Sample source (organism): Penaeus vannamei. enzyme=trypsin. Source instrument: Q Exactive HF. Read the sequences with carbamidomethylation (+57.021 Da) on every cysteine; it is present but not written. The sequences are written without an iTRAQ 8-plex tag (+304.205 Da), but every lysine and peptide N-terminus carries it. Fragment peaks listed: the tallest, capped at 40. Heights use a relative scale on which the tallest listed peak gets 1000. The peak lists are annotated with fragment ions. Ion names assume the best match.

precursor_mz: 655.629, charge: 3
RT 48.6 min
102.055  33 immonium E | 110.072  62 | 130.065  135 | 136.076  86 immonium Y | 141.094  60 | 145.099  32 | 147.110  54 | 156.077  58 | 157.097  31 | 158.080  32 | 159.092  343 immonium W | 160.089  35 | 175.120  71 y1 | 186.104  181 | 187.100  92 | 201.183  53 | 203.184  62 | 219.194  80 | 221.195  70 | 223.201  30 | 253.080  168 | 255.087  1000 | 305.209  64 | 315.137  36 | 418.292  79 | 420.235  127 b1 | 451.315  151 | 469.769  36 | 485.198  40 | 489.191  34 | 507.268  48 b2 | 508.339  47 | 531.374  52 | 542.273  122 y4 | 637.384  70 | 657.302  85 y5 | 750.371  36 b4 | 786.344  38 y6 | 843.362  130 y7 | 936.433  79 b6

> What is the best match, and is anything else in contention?
N[Deamidated]SWGADWGEDGYFR
Certainty: 0.99
Not ruled out: nothing close

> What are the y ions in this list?
y1, y4, y5, y6 and y7.

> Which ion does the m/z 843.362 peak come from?
The m/z 843.362 peak is y7, meaning the last 7 residues (GEDGYFR), charge 1+.